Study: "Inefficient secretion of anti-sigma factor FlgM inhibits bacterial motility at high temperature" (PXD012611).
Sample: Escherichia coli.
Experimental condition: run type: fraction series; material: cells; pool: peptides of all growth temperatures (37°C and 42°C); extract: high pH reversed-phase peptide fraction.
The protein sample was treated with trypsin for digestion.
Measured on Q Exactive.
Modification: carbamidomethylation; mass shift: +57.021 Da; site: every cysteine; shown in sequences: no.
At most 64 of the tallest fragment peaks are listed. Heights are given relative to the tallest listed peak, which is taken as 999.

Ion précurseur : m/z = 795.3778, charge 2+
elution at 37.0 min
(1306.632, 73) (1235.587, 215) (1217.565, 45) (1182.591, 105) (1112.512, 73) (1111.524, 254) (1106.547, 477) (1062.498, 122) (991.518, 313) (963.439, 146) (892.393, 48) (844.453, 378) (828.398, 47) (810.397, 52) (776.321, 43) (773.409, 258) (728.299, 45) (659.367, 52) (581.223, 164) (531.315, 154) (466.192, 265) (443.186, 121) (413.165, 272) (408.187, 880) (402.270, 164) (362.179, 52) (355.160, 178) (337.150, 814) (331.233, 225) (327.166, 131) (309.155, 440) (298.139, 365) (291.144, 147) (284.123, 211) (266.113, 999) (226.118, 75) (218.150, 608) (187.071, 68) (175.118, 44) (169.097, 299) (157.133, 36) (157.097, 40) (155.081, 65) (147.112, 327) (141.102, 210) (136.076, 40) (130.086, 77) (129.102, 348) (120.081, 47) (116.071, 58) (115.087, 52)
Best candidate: EGPAEDFANQEAIAK 0.99
Modified residues: none
Elemental formula: C68H104N18O26
Monoisotopic mass: 1588.7369 Da
Error: +2.6 ppm
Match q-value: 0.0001
Protein: Chaperone protein HtpG (htpG, P0A6Z5)
Location: 384-398
Observed mass: 1588.741 Da
Assignments:
F immonium	120.081
y(1)-H2O	129.102
y(1)-NH3	130.086
int. PA-CO	141.102
y(1)	147.112
int. GP	155.081
int. PA	169.097
b(2)	187.071
y(2)	218.150
int. GPA	226.118
b(3)-H2O	266.113
b(3)	284.123
int. PAE	298.139
a(4)	327.166
y(3)	331.233
b(4)-H2O	337.150
b(4)	355.160
y(4)	402.270
int. PAED	413.165
int. ANQE	443.186
b(5)-H2O	466.192
y(5)	531.315
b(6)-H2O	581.223
y(6)	659.367
y(7)	773.409
y(8)	844.453
y(9)	991.518
y(10)	1106.547
y(11)-H2O	1217.565
y(11)	1235.587
y(12)	1306.632